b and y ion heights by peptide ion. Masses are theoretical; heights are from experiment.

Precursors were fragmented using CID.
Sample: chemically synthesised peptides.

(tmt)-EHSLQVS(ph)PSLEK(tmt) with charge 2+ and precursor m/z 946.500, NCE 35
359.21 / 50 (b(1))
376.28 / 210 (y(1))
485.25 / 20 (y(6)++)
496.27 / 70 (b(2))
505.32 / 100 (y(2))
534.78 / 20 (y(7)++)
545.76 / 10 (b(7)++)
583.30 / 70 (b(3))
594.29 / 10 (b(8)++)
598.81 / 10 (y(8)++)
618.40 / 60 (y(3))
694.34 / 30 (b(10)++)
696.39 / 120 (b(4))
698.87 / 20 (y(10)++)
705.43 / 60 (y(4))
758.87 / 1000 (b(11)++)
767.40 / 30 (y(11)++)
802.49 / 830 (y(5))
824.45 / 200 (b(5))
923.51 / 240 (b(6))
969.49 / 50 (y(6))
1068.55 / 50 (y(7))
1090.51 / 30 (b(7))
1309.70 / 30 (y(9))
1396.73 / 20 (y(10))
1516.72 / 70 (b(11))
1533.79 / 30 (y(11))

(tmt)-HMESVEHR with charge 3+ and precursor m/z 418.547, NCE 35
156.59 / 48 (y(2)++)
175.12 / 468 (y(1))
184.12 / 32 (b(1)++)
221.11 / 32 (y(3)++)
249.64 / 145 (b(2)++)
270.65 / 81 (y(4)++)
312.18 / 581 (y(2))
314.16 / 1000 (b(3)++)
357.68 / 532 (b(4)++)
367.23 / 839 (b(1))
378.69 / 177 (y(6)++)
407.21 / 371 (b(5)++)
441.22 / 726 (y(3))
444.21 / 290 (y(7)++)
471.73 / 371 (b(6)++)
498.27 / 323 (b(2))
540.29 / 613 (y(4))
627.31 / 855 (b(3))
714.34 / 113 (b(4))
756.36 / 113 (y(6))
813.41 / 32 (b(5))
942.46 / 48 (b(6))

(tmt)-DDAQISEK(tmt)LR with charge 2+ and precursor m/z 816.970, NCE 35
460.22 / 428 (b(2))
587.36 / 571 (y(8)++)
645.46 / 1000 (y(3))
659.32 / 143 (b(4))
729.91 / 143 (b(9)++)
861.54 / 143 (y(5))
1173.72 / 428 (y(8))
1288.74 / 143 (y(9))

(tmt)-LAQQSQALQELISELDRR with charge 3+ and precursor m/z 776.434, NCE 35
280.17 / 130 (y(4)++)
331.22 / 1000 (y(2))
343.25 / 348 (b(1))
388.21 / 65 (y(6)++)
414.29 / 283 (b(2))
444.75 / 152 (y(7)++)
446.25 / 43 (y(3))
501.29 / 326 (y(8)++)
542.35 / 456 (b(3))
559.33 / 130 (y(4))
565.81 / 22 (y(9)++)
629.84 / 65 (y(10)++)
670.41 / 500 (b(4))
686.38 / 174 (y(11)++)
688.37 / 22 (y(5))
721.90 / 196 (y(12)++)
757.44 / 261 (b(5))
829.45 / 196 (y(14)++)
885.50 / 544 (b(6))
888.49 / 43 (y(7))
893.48 / 152 (y(15)++)
956.54 / 761 (b(7))
957.51 / 522 (y(16)++)
993.02 / 783 (y(17)++)
1001.57 / 43 (y(8))
1069.62 / 783 (b(8))
1077.09 / 848 (b(17)++)
1197.68 / 283 (b(9))
1326.72 / 283 (b(10))
1439.81 / 217 (b(11))
1552.89 / 109 (b(12))
1639.92 / 43 (b(13))
1768.96 / 22 (b(14))
1997.08 / 196 (b(16))

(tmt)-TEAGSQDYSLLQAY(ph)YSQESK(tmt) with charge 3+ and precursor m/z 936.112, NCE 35
331.22 / 30 (b(1))
360.71 / 20 (y(4)++)
376.28 / 580 (y(1))
404.22 / 10 (y(5)++)
460.26 / 60 (b(2))
463.31 / 270 (y(2))
531.30 / 50 (b(3))
588.32 / 90 (b(4))
592.35 / 270 (y(3))
607.27 / 40 (y(7)++)
642.79 / 50 (y(8)++)
675.35 / 100 (b(5))
706.82 / 190 (y(9)++)
720.41 / 280 (y(4))
763.36 / 160 (y(10)++)
803.41 / 140 (b(6))
807.44 / 350 (y(5))
819.90 / 100 (y(11)++)
863.42 / 170 (y(12)++)
918.44 / 1000 (b(7))
944.95 / 30 (y(13)++)
970.50 / 330 (y(6))
1002.46 / 40 (y(14)++)
1066.49 / 30 (y(15)++)
1081.50 / 240 (b(8))
1110.01 / 40 (y(16)++)
1138.52 / 50 (y(17)++)
1168.53 / 160 (b(9))
1174.04 / 210 (y(18)++)
1213.53 / 210 (y(7))
1238.56 / 30 (y(19)++)
1281.62 / 270 (b(10))
1284.57 / 250 (y(8))
1394.70 / 450 (b(11))
1412.63 / 30 (y(9))
1522.76 / 110 (b(12))
1525.71 / 20 (y(10))
1593.80 / 60 (b(13))
1725.83 / 20 (y(12))
1836.83 / 50 (b(14))

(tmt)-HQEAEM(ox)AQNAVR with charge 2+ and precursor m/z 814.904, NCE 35
367.23 / 500 (b(1))
624.33 / 1000 (b(3))
678.31 / 500 (b(10)++)
805.40 / 1000 (y(7))
1262.58 / 500 (y(11))

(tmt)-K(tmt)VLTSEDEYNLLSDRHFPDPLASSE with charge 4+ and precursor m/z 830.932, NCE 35
294.22 / 20 (b(1)++)
393.16 / 20 (y(4))
400.29 / 41 (b(3)++)
450.82 / 20 (b(4)++)
494.33 / 41 (b(5)++)
558.86 / 61 (b(6)++)
561.95 / 20 (y(15)+++)
587.43 / 41 (b(1))
599.96 / 20 (y(16)+++)
603.30 / 326 (y(6))
616.37 / 204 (b(7)++)
628.31 / 61 (y(11)++)
654.32 / 41 (y(17)+++)
680.89 / 857 (b(8)++)
685.82 / 20 (y(12)++)
686.50 / 41 (b(2))
697.33 / 41 (y(18)+++)
718.33 / 41 (y(7))
729.34 / 41 (y(13)++)
735.67 / 82 (y(19)+++)
741.41 / 204 (b(15)+++)
762.42 / 122 (b(9)++)
785.88 / 265 (y(14)++)
787.09 / 367 (b(16)+++)
799.58 / 102 (b(3))
807.70 / 82 (y(21)+++)
815.38 / 184 (y(8))
819.44 / 184 (b(10)++)
836.12 / 143 (b(17)+++)
841.38 / 20 (y(22)+++)
868.47 / 61 (b(18)+++)
875.98 / 306 (b(11)++)
900.63 / 41 (b(4))
906.81 / 1000 (b(19)+++)
912.10 / 20 (y(24)+++)
932.53 / 61 (b(12)++)
939.16 / 61 (b(20)+++)
962.45 / 61 (y(9))
976.86 / 122 (b(21)+++)
980.97 / 20 (y(17)++)
1000.53 / 122 (b(22)+++)
1029.54 / 61 (b(23)+++)
1033.56 / 143 (b(14)++)
1045.49 / 41 (y(18)++)
1058.56 / 41 (b(24)+++)
1103.01 / 20 (y(19)++)
1111.61 / 41 (b(15)++)
1116.70 / 41 (b(6))
1167.53 / 41 (y(20)++)
1180.14 / 122 (b(16)++)
1231.73 / 41 (b(7))
1253.67 / 41 (b(17)++)
1261.57 / 20 (y(22)++)
1359.71 / 20 (b(19)++)
1360.77 / 20 (b(8))

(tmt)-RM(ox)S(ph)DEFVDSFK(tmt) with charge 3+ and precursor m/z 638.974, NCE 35
188.64 / 10 (y(1)++)
193.64 / 20 (b(1)++)
262.18 / 10 (y(2)++)
305.69 / 20 (y(3)++)
350.66 / 70 (b(3)++)
363.21 / 10 (y(4)++)
376.28 / 560 (y(1))
386.27 / 50 (b(1))
408.17 / 340 (b(4)++)
472.69 / 600 (b(5)++)
486.27 / 40 (y(6)++)
523.34 / 400 (y(2))
533.31 / 90 (b(2))
546.23 / 870 (b(6)++)
550.79 / 60 (y(7)++)
595.76 / 810 (b(7)++)
608.31 / 150 (y(8)++)
610.38 / 1000 (y(3))
653.27 / 820 (b(8)++)
691.81 / 40 (y(9)++)
696.79 / 160 (b(9)++)
700.31 / 30 (b(3))
725.40 / 850 (y(4))
765.33 / 30 (y(10)++)
770.32 / 160 (b(10)++)
815.33 / 70 (b(4))
824.47 / 460 (y(5))
944.37 / 30 (b(5))
971.54 / 200 (y(6))
1091.44 / 10 (b(6))
1100.58 / 110 (y(7))
1215.61 / 30 (y(8))

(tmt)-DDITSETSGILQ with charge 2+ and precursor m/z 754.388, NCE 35
260.16 / 302 (y(2))
345.20 / 47 (b(1))
373.24 / 12 (y(3))
430.27 / 35 (y(4))
460.22 / 35 (b(2))
517.30 / 81 (y(5))
573.31 / 93 (b(3))
618.35 / 116 (y(6))
674.36 / 140 (b(4))
761.39 / 47 (b(5))
834.42 / 47 (y(8))
890.43 / 244 (b(6))
935.47 / 58 (y(9))
991.48 / 174 (b(7))
1048.55 / 23 (y(10))
1078.51 / 105 (b(8))
1135.53 / 209 (b(9))
1163.58 / 23 (y(11))
1248.62 / 1000 (b(10))
1361.70 / 361 (b(11))

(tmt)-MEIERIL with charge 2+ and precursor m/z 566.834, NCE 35
245.19 / 20 (y(2))
361.21 / 70 (b(1))
401.29 / 240 (y(3))
444.74 / 1000 (b(5)++)
490.25 / 280 (b(2))
501.29 / 340 (b(6)++)
530.33 / 40 (y(4))
603.34 / 200 (b(3))
643.41 / 210 (y(5))
732.38 / 340 (b(4))
772.46 / 120 (y(6))

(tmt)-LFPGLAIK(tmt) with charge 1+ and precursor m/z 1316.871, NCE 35
376.28 / 50 (y(1))
489.36 / 90 (y(2))
490.32 / 190 (b(2))
560.40 / 100 (y(3))
587.38 / 10 (b(3))
644.40 / 80 (b(4))
673.48 / 40 (y(4))
730.50 / 70 (y(5))
757.48 / 240 (b(5))
827.56 / 1000 (y(6))
828.52 / 500 (b(6))
941.60 / 430 (b(7))
974.62 / 550 (y(7))

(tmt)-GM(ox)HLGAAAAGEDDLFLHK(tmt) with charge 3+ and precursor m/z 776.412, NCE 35
286.15 / 125 (b(3)++)
313.71 / 250 (y(3)++)
376.28 / 875 (y(1))
406.72 / 125 (b(6)++)
442.24 / 375 (b(7)++)
443.79 / 250 (y(5)++)
477.76 / 375 (b(8)++)
501.30 / 250 (y(6)++)
513.33 / 1000 (y(2))
558.82 / 125 (y(7)++)
571.29 / 125 (b(3))
606.31 / 125 (b(11)++)
626.42 / 500 (y(3))
651.85 / 250 (y(9)++)
663.82 / 125 (b(12)++)
684.37 / 125 (b(4))
721.33 / 1000 (b(13)++)
722.89 / 375 (y(11)++)
741.39 / 125 (b(5))
758.40 / 375 (y(12)++)
822.43 / 125 (y(14)++)
851.41 / 625 (b(15)++)
907.95 / 500 (b(16)++)
954.50 / 125 (b(8))
976.48 / 375 (b(17)++)
1021.02 / 250 (y(17)++)
1302.69 / 125 (y(9))

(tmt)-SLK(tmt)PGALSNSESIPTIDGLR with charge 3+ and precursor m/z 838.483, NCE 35
317.20 / 30 (b(1))
345.22 / 400 (y(3))
386.22 / 20 (y(7)++)
394.28 / 150 (b(3)++)
430.29 / 40 (b(2))
442.76 / 50 (y(8)++)
460.25 / 30 (y(4))
471.31 / 100 (b(5)++)
506.83 / 200 (b(6)++)
563.37 / 240 (b(7)++)
573.34 / 30 (y(5))
606.89 / 180 (b(8)++)
663.91 / 270 (b(9)++)
674.38 / 40 (y(6))
707.43 / 220 (b(10)++)
771.44 / 1000 (y(7))
771.95 / 440 (b(11)++)
787.54 / 180 (b(3))
815.46 / 610 (b(12)++)
863.95 / 80 (y(17)++)
872.01 / 320 (b(13)++)
884.52 / 100 (y(8))
920.53 / 40 (b(14)++)
941.62 / 20 (b(5))
971.55 / 240 (y(9))
1012.66 / 40 (b(6))
1027.60 / 10 (b(16)++)
1042.58 / 30 (y(18)++)
1085.11 / 570 (b(17)++)
1099.12 / 30 (y(19)++)
1100.59 / 70 (y(10))
1113.62 / 30 (b(18)++)
1125.74 / 20 (b(7))
1170.16 / 120 (b(19)++)
1187.63 / 70 (y(11))
1212.77 / 10 (b(8))
1301.67 / 50 (y(12))
1388.70 / 80 (y(13))
1501.79 / 50 (y(14))
1629.92 / 20 (b(12))
1726.90 / 70 (y(17))
1743.01 / 40 (b(13))

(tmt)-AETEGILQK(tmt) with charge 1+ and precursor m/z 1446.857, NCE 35
430.25 / 152 (b(2))
504.33 / 348 (y(2))
531.30 / 152 (b(3))
617.42 / 652 (y(3))
660.34 / 500 (b(4))
717.36 / 848 (b(5))
730.50 / 87 (y(4))
787.52 / 739 (y(5))
830.45 / 1000 (b(6))
916.57 / 217 (y(6))
943.53 / 717 (b(7))
1017.61 / 413 (y(7))
1071.59 / 630 (b(8))
1146.66 / 174 (y(8))